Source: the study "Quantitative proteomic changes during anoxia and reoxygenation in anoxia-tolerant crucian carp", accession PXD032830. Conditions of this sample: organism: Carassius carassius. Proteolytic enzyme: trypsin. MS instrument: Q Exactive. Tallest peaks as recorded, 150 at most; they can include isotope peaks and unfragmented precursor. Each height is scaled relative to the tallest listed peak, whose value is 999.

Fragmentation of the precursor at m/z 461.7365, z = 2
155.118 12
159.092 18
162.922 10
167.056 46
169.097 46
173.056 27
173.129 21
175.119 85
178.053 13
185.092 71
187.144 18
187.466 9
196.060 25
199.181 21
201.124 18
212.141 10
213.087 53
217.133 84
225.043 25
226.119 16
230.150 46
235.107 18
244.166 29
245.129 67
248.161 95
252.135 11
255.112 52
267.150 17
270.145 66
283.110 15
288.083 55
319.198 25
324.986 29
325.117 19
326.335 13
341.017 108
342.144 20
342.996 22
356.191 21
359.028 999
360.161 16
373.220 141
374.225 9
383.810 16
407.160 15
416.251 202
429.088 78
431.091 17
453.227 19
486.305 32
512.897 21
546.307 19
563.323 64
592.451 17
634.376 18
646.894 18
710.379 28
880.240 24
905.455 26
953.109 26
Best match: DPFFPATK
Estimated confidence: 0.99
Elemental formula: C45H63N9O12
Precursor mass error: -1.3 ppm
Explained intensity: 21%
Cleavages seen: 5 of 7
Precursor neutral mass: 921.458 Da
Assignments:
mz,ion
248.161,y2
319.198,y3
416.251,y4
563.323,y5
213.087,b2
230.150,y2-H2O
342.144,b3-H2O
185.092,a2
453.227,parent-NH3^2
252.135,internal PAT-H2O
270.145,internal PAT